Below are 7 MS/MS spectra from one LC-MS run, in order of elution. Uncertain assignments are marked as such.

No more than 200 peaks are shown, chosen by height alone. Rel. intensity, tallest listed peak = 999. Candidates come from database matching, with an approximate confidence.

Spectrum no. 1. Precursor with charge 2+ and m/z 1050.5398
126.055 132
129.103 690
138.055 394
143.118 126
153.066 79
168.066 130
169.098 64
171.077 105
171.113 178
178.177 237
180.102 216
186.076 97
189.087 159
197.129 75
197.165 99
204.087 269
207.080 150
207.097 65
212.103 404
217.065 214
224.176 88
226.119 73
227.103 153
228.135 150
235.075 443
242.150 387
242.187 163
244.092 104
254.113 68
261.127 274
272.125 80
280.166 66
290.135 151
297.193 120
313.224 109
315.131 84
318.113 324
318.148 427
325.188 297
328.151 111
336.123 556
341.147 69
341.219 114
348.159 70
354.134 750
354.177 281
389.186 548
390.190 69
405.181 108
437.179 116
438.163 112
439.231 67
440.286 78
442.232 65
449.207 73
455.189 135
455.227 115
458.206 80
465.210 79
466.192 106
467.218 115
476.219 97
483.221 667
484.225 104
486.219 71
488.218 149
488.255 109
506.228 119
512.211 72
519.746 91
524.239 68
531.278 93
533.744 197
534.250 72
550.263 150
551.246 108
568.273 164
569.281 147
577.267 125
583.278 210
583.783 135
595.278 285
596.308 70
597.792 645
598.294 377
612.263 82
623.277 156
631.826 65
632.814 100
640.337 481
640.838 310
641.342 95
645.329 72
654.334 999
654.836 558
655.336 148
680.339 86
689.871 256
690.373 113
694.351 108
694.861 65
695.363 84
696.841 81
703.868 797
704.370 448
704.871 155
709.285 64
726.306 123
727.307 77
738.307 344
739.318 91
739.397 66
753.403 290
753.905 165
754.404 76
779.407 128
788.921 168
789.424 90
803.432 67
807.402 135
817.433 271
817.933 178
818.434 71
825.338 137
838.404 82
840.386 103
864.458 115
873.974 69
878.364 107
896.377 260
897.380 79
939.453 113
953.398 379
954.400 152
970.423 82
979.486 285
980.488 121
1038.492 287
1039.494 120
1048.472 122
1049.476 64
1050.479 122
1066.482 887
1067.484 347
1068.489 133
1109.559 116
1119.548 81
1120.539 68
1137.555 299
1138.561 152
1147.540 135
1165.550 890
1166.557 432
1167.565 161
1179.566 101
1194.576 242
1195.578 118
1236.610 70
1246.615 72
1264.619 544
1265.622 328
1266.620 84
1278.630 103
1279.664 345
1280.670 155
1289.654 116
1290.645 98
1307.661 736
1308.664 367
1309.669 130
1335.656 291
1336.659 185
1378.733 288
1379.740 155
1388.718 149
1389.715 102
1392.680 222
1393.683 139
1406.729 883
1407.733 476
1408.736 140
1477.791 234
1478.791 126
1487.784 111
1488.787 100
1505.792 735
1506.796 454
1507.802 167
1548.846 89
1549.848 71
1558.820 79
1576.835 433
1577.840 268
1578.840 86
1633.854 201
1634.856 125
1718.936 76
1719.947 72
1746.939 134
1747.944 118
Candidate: KLPETGTHDSAGLVVAGLM(+15.99)ST
Assignment confidence: near certain
Identified fragments: y2-H2O (189.087); y2 (207.097); b2-H2O (224.176); internal-VAG (228.135); internal-AGL (242.150); b2 (242.187); y3-CH4SO (290.135); internal-GLM(+15.99) (318.148); internal-PET (328.151); y3-H2O (336.123); internal-AGLV (341.219); internal-LM(+15.99)S (348.159); y3 (354.134); internal-AGLM(+15.99) (389.186); internal-AGLM(+15.99) M+1 (390.190); internal-GLM(+15.99)S (405.181); y4-H2O (449.207); y4 (467.218); internal-PETGT (486.219); y5-H2O (506.228); y5 (524.239); y6-CH4SO (531.278); y6-H2O (577.267); y6 (595.278); b12^2+ (597.792); b12^2+ M+1 (598.294); internal-PETGTH (623.277); b13-H2O^2+ (645.329); b13^2+ (654.334); b13^2+ M+1 (654.836); b13^2+ M+2 (655.336); y7 (694.351); b14-H2O^2+ (694.861); b14-H2O^2+ M+1 (695.363); b14^2+ (703.868); b14^2+ M+1 (704.370); b14^2+ M+2 (704.871); b15^2+ (753.403); b15^2+ M+1 (753.905); b15^2+ M+2 (754.404); b16^2+ (788.921); b16^2+ M+1 (789.424); b17^2+ (817.433); b17^2+ M+1 (817.933); b17^2+ M+2 (818.434); b8 (864.458); b18^2+ (873.974); b9 (979.486); b9 M+1 (980.488); a11 (1109.559); b11-H2O (1119.548); b11 (1137.555); b11 M+1 (1138.561); b12 (1194.576); b12 M+1 (1195.578); y13 (1236.610); a13 (1279.664); a13 M+1 (1280.670); b13-H2O (1289.654); b13 (1307.661); b13 M+1 (1308.664); y14-CH4SO (1309.669); a14 (1378.733); a14 M+1 (1379.740); b14-H2O (1388.718); b14-H2O M+1 (1389.715); b14 (1406.729); b14 M+1 (1407.733); b14 M+2 (1408.736); b15-H2O (1487.784); b15-H2O M+1 (1488.787); b15 (1505.792); b15 M+1 (1506.796); b15 M+2 (1507.802); a16 (1548.846); a16 M+1 (1549.848); b16-H2O (1558.820); b16 (1576.835); b16 M+1 (1577.840); b16 M+2 (1578.840); b17 (1633.854); b17 M+1 (1634.856); a18 (1718.936); a18 M+1 (1719.947); b18 (1746.939); b18 M+1 (1747.944)

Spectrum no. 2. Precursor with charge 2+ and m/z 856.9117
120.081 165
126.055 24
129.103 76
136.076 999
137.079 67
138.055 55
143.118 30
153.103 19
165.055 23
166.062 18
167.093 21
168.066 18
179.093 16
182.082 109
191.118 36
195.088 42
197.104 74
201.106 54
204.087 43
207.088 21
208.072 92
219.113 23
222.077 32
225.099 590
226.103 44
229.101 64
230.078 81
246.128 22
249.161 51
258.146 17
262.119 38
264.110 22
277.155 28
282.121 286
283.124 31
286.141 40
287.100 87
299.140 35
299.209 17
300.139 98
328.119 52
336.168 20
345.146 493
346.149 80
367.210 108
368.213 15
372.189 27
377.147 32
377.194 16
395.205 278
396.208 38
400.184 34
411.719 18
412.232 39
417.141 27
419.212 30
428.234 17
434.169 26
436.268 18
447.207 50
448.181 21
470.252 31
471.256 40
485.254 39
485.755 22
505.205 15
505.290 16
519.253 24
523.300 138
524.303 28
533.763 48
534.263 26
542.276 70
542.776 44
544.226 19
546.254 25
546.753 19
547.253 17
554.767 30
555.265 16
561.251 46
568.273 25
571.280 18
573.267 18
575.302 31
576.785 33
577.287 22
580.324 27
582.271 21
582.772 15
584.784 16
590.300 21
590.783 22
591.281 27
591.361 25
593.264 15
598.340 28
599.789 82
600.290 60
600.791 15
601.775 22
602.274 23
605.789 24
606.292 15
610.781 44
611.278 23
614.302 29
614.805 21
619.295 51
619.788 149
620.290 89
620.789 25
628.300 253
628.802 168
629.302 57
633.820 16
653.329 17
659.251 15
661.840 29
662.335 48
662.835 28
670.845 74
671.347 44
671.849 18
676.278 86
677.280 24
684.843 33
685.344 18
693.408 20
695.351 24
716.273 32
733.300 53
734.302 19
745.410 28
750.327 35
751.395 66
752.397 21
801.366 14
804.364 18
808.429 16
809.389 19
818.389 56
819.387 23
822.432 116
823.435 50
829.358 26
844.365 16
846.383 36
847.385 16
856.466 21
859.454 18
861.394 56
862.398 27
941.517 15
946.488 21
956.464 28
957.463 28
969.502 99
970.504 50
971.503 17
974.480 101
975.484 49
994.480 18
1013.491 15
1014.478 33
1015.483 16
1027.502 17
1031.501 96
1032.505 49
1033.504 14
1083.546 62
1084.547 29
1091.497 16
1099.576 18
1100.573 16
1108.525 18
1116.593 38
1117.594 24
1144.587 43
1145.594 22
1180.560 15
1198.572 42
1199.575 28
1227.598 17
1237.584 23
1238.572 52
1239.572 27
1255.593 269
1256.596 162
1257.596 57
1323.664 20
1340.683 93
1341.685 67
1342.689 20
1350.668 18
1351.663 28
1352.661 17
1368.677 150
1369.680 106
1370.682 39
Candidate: SHGLKPMAFNDGIYY
Assignment confidence: near certain
Identified fragments: immonium F (120.081); immonium Y (136.076); immonium Y M+1 (137.079); internal-HG-CO (167.093); y1 (182.082); internal-AF-CO (191.118); internal-HG (195.088); a2 (197.104); internal-PM-CO (201.106); b2-H2O (207.088); internal-AF (219.113); b2 (225.099); b2 M+1 (226.103); internal-PM (229.101); internal-ND (230.078); internal-IY-CO (249.161); internal-FN (262.119); b3-H2O (264.110); internal-IY (277.155); b3 (282.121); b3 M+1 (283.124); internal-DGI (286.141); internal-NDG (287.100); internal-GLK (299.209); internal-PMA (300.139); y2 (345.146); y2 M+1 (346.149); a4 (367.210); a4 M+1 (368.213); internal-FND (377.147); b4-H2O (377.194); b4 (395.205); b4 M+1 (396.208); internal-NDGI (400.184); b8^2+ (411.719); internal-KPMA (428.234); internal-FNDG (434.169); internal-HGLK (436.268); internal-PMAF (447.207); internal-AFND (448.181); b9^2+ (485.254); b9^2+ M+1 (485.755); b5-H2O (505.290); b5 (523.300); b5 M+1 (524.303); b10-NH3^2+ (533.763); b10-NH3^2+ M+1 (534.263); b10^2+ (542.276); b10^2+ M+1 (542.776); internal-PMAFN (561.251); b11-H2O^2+ (590.783); b11-NH3^2+ (591.281); b11^2+ (599.789); b11^2+ M+1 (600.290); b11^2+ M+2 (600.791); b12-H2O^2+ (619.295); b12-NH3^2+ (619.788); b12-NH3^2+ M+1 (620.290); b12-NH3^2+ M+2 (620.789); b12^2+ (628.300); b12^2+ M+1 (628.802); b12^2+ M+2 (629.302); internal-PMAFND (676.278); internal-PMAFND M+1 (677.280); b13^2+ (684.843); b13^2+ M+1 (685.344); b7 (751.395); b7 M+1 (752.397); b8 (822.432); b8 M+1 (823.435); b9 (969.502); b9 M+1 (970.504); b9 M+2 (971.503); b10 (1083.546); b10 M+1 (1084.547); b11-H2O (1180.560); b11 (1198.572); b11 M+1 (1199.575); a12 (1227.598); b12-H2O (1237.584); b12-NH3 (1238.572); b12-NH3 M+1 (1239.572); b12 (1255.593); b12 M+1 (1256.596); b12 M+2 (1257.596); a13 (1340.683); a13 M+1 (1341.685); a13 M+2 (1342.689); b13-H2O (1350.668); b13-NH3 (1351.663); b13-NH3 M+1 (1352.661); b13 (1368.677); b13 M+1 (1369.680); b13 M+2 (1370.682)

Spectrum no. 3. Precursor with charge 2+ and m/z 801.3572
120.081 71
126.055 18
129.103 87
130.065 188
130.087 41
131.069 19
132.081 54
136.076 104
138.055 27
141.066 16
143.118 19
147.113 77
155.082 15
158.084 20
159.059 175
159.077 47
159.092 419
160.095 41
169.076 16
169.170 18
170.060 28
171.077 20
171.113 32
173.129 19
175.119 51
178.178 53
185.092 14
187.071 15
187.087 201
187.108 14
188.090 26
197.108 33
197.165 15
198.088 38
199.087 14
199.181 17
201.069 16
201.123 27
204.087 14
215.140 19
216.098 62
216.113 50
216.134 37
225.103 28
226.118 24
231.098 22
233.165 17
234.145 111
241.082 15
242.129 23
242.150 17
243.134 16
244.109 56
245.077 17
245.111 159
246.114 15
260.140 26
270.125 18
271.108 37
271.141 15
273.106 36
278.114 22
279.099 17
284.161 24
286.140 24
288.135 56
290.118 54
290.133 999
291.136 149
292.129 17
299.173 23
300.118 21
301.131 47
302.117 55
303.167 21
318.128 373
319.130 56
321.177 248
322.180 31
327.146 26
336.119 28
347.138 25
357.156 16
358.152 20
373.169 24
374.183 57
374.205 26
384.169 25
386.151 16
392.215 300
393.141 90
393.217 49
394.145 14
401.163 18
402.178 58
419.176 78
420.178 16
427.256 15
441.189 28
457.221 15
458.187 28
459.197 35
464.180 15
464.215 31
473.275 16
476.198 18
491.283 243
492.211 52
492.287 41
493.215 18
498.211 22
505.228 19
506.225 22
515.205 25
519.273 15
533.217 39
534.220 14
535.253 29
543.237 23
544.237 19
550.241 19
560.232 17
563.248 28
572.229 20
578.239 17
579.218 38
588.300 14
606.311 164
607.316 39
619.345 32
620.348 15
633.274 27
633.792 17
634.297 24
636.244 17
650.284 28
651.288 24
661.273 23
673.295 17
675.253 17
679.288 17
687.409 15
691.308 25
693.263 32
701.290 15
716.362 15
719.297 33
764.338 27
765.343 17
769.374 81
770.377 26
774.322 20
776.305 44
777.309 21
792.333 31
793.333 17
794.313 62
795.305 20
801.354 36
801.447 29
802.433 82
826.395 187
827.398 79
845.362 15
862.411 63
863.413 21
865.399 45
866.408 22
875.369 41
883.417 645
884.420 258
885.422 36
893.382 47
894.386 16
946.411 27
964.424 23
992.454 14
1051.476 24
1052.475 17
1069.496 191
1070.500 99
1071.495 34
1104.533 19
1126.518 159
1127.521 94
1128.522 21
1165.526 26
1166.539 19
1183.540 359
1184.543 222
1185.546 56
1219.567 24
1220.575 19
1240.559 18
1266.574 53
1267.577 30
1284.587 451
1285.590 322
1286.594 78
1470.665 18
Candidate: MWTGGWGGYDVASSK
Assignment confidence: near certain
Identified fragments: y1-H2O (129.103); y1-NH3 (130.087); immonium Y (136.076); internal-TG-H2O (141.066); internal-VA-CO (143.118); y1 (147.113); internal-TG (159.077); immonium W (159.092); immonium W M+1 (160.095); internal-VA (171.113); internal-TGG-H2O (198.088); internal-TGG (216.098); internal-GW-CO (216.113); y2-H2O (216.134); y2 (234.145); internal-GW (244.109); internal-WT-CO (260.140); internal-WT-H2O (270.125); internal-GGY (278.114); internal-YD (279.099); internal-DVA (286.140); internal-WT (288.135); a2 (290.133); a2 M+1 (291.136); b2-H2O (300.118); internal-GGW (301.131); y3-H2O (303.167); b2 (318.128); b2 M+1 (319.130); y3 (321.177); y3 M+1 (322.180); internal-GYD (336.119); internal-GGWG (358.152); y4-H2O (374.205); y4 (392.215); internal-GGYD (393.141); y4 M+1 (393.217); internal-GGYD M+1 (394.145); b3-H2O (401.163); internal-WTGG (402.178); b3 (419.176); b3 M+1 (420.178); b4-H2O (458.187); y5-H2O (473.275); b4 (476.198); y5 (491.283); y5 M+1 (492.287); a5 (505.228); b5-H2O (515.205); b5 (533.217); b5 M+1 (534.220); y10^2+ (535.253); y6-H2O (588.300); y6 (606.311); y6 M+1 (607.316); y13-H2O^2+ (633.792); y13-H2O^2+ M+1 (634.297); a6 (691.308); b6-H2O (701.290); b6 (719.297); y7 (769.374); y7 M+1 (770.377); precursor^2+ (801.354); y8 (826.395); y8 M+1 (827.398); y9-H2O (865.399); y9-H2O M+1 (866.408); y9 (883.417); y9 M+1 (884.420); y9 M+2 (885.422); y10 (1069.496); y10 M+1 (1070.500); y10 M+2 (1071.495); y11 (1126.518); y11 M+1 (1127.521); y11 M+2 (1128.522); y12-H2O (1165.526); y12-H2O M+1 (1166.539); y12 (1183.540); y12 M+1 (1184.543); y12 M+2 (1185.546); y13-H2O (1266.574); y13-H2O M+1 (1267.577); y13 (1284.587); y13 M+1 (1285.590); y13 M+2 (1286.594); y14 (1470.665)

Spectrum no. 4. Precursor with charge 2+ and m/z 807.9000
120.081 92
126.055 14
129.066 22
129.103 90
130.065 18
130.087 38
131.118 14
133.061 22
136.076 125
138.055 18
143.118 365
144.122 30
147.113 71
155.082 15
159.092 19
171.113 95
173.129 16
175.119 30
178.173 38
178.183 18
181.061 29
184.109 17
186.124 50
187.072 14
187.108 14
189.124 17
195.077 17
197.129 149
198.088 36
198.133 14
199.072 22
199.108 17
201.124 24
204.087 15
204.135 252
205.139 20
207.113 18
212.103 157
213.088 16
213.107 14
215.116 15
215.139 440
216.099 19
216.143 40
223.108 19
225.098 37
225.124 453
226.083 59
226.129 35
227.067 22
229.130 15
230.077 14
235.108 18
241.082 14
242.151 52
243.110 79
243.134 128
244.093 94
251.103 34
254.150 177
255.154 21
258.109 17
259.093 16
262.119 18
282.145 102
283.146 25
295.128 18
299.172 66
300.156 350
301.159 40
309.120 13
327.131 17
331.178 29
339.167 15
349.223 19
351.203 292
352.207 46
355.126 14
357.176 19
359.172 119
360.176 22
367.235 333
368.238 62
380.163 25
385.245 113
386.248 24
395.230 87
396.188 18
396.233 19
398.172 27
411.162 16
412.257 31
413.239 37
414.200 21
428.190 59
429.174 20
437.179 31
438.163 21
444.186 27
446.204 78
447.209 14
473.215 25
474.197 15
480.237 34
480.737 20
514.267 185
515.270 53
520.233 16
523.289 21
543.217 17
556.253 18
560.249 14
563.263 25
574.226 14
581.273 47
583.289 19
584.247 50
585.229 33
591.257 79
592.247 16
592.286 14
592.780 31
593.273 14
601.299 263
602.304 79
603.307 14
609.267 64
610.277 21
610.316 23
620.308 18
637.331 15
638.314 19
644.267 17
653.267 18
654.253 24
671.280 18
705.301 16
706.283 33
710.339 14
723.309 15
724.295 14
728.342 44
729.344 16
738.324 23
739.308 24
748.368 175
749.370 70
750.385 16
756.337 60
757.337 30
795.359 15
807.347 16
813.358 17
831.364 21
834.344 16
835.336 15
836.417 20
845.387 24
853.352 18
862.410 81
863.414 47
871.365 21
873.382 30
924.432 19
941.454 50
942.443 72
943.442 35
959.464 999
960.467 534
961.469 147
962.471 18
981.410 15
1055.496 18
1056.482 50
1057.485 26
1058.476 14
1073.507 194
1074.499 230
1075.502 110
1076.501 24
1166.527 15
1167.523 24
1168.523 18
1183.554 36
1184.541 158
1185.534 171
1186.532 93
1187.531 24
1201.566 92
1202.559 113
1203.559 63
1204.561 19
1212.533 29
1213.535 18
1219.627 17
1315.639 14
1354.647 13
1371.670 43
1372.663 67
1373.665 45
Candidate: ELGIQNPNFSYFGK as its M+1 isotope
Assignment confidence: likely
Other contenders: ELGIQN(+0.98)PNFSYFGK, long shot
A deamidated peptide is hard to tell from a heavier isotope of the unmodified one.
Identified fragments (best match): immonium F (120.081); y1-H2O (129.103); y1-NH3 (130.087); immonium Y (136.076); internal-LG-CO (143.118); internal-LG-CO M+1 (144.122); y1 (147.113); internal-LG (171.113); internal-NP-CO (184.109); y2-H2O (186.124); y2-NH3 (187.108); y2 (204.135); y2 M+1 (205.139); internal-FS-CO (207.113); internal-NP (212.103); internal-NP M+1 (213.107); internal-QN-CO (215.116); a2 (215.139); a2 M+1 (216.143); internal-SY-CO (223.108); b2-H2O (225.124); b2-H2O M+1 (226.129); internal-FS (235.108); internal-IQ (242.151); internal-QN (243.110); b2 (243.134); internal-SY (251.103); internal-NF (262.119); b3-H2O (282.145); b3-H2O M+1 (283.146); internal-GIQ (299.172); b3 (300.156); b3 M+1 (301.159); y3 (351.203); y3 M+1 (352.207); internal-PNF (359.172); internal-PNF M+1 (360.176); internal-FSY-H2O (380.163); a4 (385.245); a4 M+1 (386.248); b4-H2O (395.230); b4-H2O M+1 (396.233); internal-FSY (398.172); internal-LGIQ (412.257); b4 (413.239); internal-PNFS (446.204); internal-PNFS M+1 (447.209); internal-NPNF (473.215); y8^2+ (480.237); y8^2+ M+1 (480.737); y4 (514.267); y4 M+1 (515.270); b5-H2O (523.289); y5-H2O (583.289); y10-H2O^2+ (592.286); y5 (601.299); y5 M+1 (602.304); y5 M+2 (603.307); internal-PNFSY (609.267); b6-H2O (637.331); b6-NH3 (638.314); y6 (748.368); y6 M+1 (749.370); internal-PNFSYF (756.337); internal-PNFSYF M+1 (757.337); y7-NH3 (845.387); y7 (862.410); y7 M+1 (863.414); y8-H2O (941.454); y8-NH3 (942.443); y8-NH3 M+1 (943.442); y8 (959.464); y8 M+1 (960.467); y8 M+2 (961.469); y8 M+3 (962.471); y9-H2O (1055.496); y9-NH3 (1056.482); y9-NH3 M+1 (1057.485); y9 (1073.507); y10-H2O (1183.554); y10-NH3 (1184.541); y10-NH3 M+1 (1185.534); y10-NH3 M+2 (1186.532); y10-NH3 M+3 (1187.531); y10 (1201.566); y10 M+1 (1202.559); y10 M+2 (1203.559); y10 M+3 (1204.561); y12-NH3 (1354.647); y12 (1371.670); y12 M+1 (1372.663); y12 M+2 (1373.665)

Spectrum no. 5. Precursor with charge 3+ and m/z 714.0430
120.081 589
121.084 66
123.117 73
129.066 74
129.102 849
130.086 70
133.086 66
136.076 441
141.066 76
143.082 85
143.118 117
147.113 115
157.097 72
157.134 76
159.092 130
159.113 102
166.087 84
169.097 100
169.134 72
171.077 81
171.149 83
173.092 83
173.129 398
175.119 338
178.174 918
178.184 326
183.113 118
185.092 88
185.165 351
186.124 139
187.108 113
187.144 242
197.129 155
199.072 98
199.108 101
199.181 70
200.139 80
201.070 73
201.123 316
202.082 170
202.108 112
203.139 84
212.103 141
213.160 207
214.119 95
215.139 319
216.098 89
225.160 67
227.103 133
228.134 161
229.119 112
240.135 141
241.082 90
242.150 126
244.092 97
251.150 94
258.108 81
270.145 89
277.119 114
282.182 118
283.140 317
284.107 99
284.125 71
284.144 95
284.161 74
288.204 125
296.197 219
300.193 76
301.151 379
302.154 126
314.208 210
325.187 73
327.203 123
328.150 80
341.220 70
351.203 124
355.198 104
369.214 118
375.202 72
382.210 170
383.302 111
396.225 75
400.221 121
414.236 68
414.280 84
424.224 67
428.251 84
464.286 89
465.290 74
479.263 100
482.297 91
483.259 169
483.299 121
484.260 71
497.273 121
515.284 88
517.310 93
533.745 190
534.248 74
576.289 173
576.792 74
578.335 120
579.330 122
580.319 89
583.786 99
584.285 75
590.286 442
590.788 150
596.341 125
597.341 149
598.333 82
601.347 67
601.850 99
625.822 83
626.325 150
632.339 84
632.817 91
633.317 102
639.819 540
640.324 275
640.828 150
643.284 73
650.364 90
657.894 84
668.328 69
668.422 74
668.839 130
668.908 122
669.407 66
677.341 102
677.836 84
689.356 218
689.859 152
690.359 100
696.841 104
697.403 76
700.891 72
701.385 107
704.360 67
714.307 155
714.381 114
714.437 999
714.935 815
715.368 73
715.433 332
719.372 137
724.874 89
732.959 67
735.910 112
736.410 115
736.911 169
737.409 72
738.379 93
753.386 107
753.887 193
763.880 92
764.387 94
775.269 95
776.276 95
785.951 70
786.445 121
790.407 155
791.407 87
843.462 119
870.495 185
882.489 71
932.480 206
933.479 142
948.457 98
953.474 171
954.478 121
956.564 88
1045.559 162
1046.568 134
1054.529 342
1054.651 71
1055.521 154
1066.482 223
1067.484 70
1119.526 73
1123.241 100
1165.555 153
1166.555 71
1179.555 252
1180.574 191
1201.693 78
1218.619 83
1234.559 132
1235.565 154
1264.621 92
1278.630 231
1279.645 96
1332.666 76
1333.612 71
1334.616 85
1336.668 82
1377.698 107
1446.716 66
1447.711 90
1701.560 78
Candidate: LPETGTHDSAGLVVAGLMSTLA
Assignment confidence: long shot
Identified fragments: y2 (203.139); b11^2+ (533.745); b11^2+ M+1 (534.248); b12^2+ (590.286); b12^2+ M+1 (590.788); b13^2+ (639.819); b13^2+ M+1 (640.324); b13^2+ M+2 (640.828); b14^2+ (689.356); b14^2+ M+1 (689.859); b14^2+ M+2 (690.359); b15^2+ (724.874); b16^2+ (753.386); b16^2+ M+1 (753.887); b11 (1066.482); b11 M+1 (1067.484); b12 (1179.555); b13 (1278.630); b14 (1377.698)

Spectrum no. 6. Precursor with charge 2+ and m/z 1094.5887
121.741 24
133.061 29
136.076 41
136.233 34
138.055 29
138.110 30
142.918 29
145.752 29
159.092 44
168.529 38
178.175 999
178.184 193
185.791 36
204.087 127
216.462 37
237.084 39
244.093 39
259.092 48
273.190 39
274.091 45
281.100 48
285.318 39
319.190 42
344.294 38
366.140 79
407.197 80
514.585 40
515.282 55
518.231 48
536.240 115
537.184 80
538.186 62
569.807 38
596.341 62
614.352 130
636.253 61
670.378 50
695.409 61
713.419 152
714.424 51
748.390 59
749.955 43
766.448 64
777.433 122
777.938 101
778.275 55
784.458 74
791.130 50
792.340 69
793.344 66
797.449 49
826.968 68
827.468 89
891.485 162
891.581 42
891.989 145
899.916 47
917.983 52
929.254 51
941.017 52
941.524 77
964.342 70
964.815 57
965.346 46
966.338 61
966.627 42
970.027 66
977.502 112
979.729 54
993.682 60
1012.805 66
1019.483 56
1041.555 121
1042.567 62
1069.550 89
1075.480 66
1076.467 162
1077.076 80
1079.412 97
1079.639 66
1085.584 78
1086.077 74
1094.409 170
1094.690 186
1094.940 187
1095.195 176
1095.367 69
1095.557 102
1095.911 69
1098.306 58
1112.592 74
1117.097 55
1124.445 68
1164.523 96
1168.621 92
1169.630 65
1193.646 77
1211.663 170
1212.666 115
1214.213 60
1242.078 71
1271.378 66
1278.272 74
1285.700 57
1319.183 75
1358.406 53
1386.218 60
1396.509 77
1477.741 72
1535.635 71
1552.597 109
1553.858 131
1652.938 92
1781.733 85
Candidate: TLVNSVVAQEAVTQIVEVGTM
Assignment confidence: near certain
Identified fragments: y4 (407.197); b5 (515.282); y5-H2O (518.231); y5 (536.240); b6-H2O (596.341); b6 (614.352); b7-H2O (695.409); b7 (713.419); b7 M+1 (714.424); y7 (748.390); b8-H2O (766.448); b8 (784.458); y9 (977.502); b10 (1041.555); b10 M+1 (1042.567); precursor-H2O^2+ (1085.584); precursor-H2O^2+ M+1 (1086.077); b11 (1112.592); b12-H2O (1193.646); b12 (1211.663); b12 M+1 (1212.666); b15 (1553.858); b16 (1652.938)

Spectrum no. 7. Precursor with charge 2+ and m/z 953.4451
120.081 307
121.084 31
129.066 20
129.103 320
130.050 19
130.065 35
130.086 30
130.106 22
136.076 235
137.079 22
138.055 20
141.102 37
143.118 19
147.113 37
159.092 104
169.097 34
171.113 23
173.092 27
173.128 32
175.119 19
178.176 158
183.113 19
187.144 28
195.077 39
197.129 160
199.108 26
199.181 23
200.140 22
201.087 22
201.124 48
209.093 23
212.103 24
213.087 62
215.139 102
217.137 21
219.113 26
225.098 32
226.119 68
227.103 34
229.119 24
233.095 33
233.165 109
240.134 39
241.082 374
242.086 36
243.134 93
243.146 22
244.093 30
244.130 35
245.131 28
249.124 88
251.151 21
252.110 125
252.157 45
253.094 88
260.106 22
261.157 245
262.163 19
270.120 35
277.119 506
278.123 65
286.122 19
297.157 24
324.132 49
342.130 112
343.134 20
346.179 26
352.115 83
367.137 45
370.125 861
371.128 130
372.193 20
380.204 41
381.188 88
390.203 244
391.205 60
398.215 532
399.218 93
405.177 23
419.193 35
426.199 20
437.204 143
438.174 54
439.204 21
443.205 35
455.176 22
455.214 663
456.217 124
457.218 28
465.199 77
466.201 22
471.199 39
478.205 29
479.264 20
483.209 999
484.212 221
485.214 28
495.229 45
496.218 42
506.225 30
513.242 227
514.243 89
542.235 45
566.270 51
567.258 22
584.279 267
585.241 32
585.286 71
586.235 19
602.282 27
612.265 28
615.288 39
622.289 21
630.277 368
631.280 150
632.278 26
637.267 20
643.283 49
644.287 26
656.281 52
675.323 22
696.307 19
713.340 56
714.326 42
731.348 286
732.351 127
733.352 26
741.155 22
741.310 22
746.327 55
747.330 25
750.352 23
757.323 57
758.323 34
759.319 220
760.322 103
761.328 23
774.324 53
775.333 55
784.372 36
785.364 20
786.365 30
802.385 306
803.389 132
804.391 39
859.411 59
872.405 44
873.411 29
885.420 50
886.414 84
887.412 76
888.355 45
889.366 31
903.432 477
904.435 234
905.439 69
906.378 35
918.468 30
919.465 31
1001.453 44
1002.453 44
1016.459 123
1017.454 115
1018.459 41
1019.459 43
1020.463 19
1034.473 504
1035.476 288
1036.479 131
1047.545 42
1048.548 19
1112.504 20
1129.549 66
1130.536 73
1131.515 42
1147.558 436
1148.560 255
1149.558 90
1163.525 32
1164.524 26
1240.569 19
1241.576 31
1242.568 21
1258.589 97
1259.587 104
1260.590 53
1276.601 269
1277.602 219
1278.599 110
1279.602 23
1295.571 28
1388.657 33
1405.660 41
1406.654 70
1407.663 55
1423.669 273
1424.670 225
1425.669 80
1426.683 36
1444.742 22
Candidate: EE(-18.01)EIFELMTAFADHNK
Assignment confidence: long shot
Other contenders: E(-18.01)EEIFELMTAFADHNK, long shot; EEE(-18.01)IFELMTAFADHNK, long shot
Positional isomers that this scan does not fully resolve.
Identified fragments (best match): immonium F (120.081); immonium F M+1 (121.084); y1-H2O (129.103); y1-NH3 (130.086); y1 (147.113); internal-TA (173.092); a2 (213.087); internal-EI-CO (215.139); internal-LM-CO (217.137); internal-AF (219.113); internal-DH-CO (225.098); internal-MT (233.095); b2 (241.082); b2 M+1 (242.086); internal-EI (243.134); y2-H2O (243.146); y2-NH3 (244.130); internal-LM (245.131); internal-FE-CO (249.124); internal-HN (252.110); internal-DH (253.094); y2 (261.157); y2 M+1 (262.163); internal-FE (277.119); internal-FE M+1 (278.123); internal-ADH (324.132); a3 (342.130); a3 M+1 (343.134); internal-LMT (346.179); b3-H2O (352.115); internal-DHN (367.137); b3 (370.125); b3 M+1 (371.128); internal-EIF-H2O (372.193); y3-H2O (380.204); y3-NH3 (381.188); internal-EIF (390.203); internal-EIF M+1 (391.205); y3 (398.215); y3 M+1 (399.218); internal-AFAD (405.177); internal-ADHN (438.174); a4 (455.214); a4 M+1 (456.217); a4 M+2 (457.218); b4-H2O (465.199); b4-H2O M+1 (466.201); internal-FADH (471.199); b4 (483.209); b4 M+1 (484.212); b4 M+2 (485.214); y4-H2O (495.229); y4-NH3 (496.218); y4 (513.242); y4 M+1 (514.243); y5-H2O (566.270); y5-NH3 (567.258); y5 (584.279); y5 M+1 (585.286); a5 (602.282); b5-H2O (612.265); b5 (630.277); b5 M+1 (631.280); b5 M+2 (632.278); y6-H2O (713.340); y6-NH3 (714.326); y6 (731.348); y6 M+1 (732.351); y6 M+2 (733.352); b6-H2O (741.310); b6 (759.319); b6 M+1 (760.322); b6 M+2 (761.328); y7-H2O (784.372); y7-NH3 (785.364); y7 (802.385); y7 M+1 (803.389); y7 M+2 (804.391); b7 (872.405); b7 M+1 (873.411); y8-H2O (885.420); y8-NH3 (886.414); y8-NH3 M+1 (887.412); y8 (903.432); y8 M+1 (904.435); y8 M+2 (905.439); y9-H2O (1016.459); y9-H2O M+1 (1017.454); y9-H2O M+2 (1018.459); y9-H2O M+3 (1019.459); y9 (1034.473); y9 M+1 (1035.476); y9 M+2 (1036.479); y10-H2O (1129.549); y10-NH3 (1130.536); y10 (1147.558); y10 M+1 (1148.560); y10 M+2 (1149.558); y11-H2O (1258.589); y11-H2O M+1 (1259.587); y11-H2O M+2 (1260.590); y11 (1276.601); y11 M+1 (1277.602); y11 M+2 (1278.599); y11 M+3 (1279.602); y12-H2O (1405.660); y12-NH3 (1406.654); y12-NH3 M+1 (1407.663); y12 (1423.669); y12 M+1 (1424.670); y12 M+2 (1425.669); y12 M+3 (1426.683)

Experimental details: Digestion enzyme: trypsin. Acquisition: HCD on Orbitrap Fusion Lumos.